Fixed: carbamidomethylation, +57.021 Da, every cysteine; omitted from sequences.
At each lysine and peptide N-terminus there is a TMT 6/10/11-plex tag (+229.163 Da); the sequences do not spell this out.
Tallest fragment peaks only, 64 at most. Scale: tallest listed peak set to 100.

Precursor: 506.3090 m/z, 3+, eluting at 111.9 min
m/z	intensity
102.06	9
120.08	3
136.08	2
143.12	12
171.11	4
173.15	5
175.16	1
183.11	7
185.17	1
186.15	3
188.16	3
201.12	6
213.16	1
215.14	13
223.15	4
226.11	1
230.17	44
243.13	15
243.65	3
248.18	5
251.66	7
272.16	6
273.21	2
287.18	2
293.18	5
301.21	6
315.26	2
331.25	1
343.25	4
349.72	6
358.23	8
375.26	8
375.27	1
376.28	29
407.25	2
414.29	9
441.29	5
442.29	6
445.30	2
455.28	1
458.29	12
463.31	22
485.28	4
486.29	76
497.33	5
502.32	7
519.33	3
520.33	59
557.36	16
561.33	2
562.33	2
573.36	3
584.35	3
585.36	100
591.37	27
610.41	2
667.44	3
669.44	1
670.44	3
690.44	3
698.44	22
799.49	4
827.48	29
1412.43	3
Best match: AGQVLEVAGSK (confidence 99%)
Molecular formula: C61[13C]8H119N15[15N]2O20 | Monoisotopic mass: 1515.9026 Da | Precursor error: +1.7 ppm | Explained intensity: 81% | Cleavages seen: 10 of 10 | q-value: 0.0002 | From protein: Vacuolar proton pump subunit B (ATPVB, R1ESF0) | Position in protein: 57-67 | Species: Emiliania huxleyi | Precursor neutral mass: 1515.905 Da | Order not shown by the fragments: none
Annotation:
* 102.06 = imm E
* 143.12 = internal VA-CO
* 171.11 = internal VA
* 185.17 = internal VL-CO
* 213.16 = internal VL
* 215.14 = internal LE-CO
* 223.15 = y2-H2O²⁺
* 230.17 = tag ion
* 243.13 = internal LE
* 251.66 = y3-H2O²⁺
* 273.21 = a1
* 287.18 = y4-H2O²⁺
* 301.21 = b1
* 358.23 = b2
* 376.28 = y1
* 445.30 = y2-H2O
* 458.29 = a3
* 463.31 = y2
* 486.29 = b3
* 502.32 = y3-H2O
* 520.33 = y3
* 557.36 = a4
* 573.36 = y4-H2O
* 585.36 = b4
* 591.37 = y4
* 670.44 = a5
* 690.44 = y5
* 698.44 = b5
* 799.49 = a6
* 827.48 = b6

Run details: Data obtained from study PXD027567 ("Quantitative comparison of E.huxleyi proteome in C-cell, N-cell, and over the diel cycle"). Species: Emiliania huxleyi. Protein digestion was performed with trypsin. Instrument and fragmentation method: Q Exactive HF, HCD.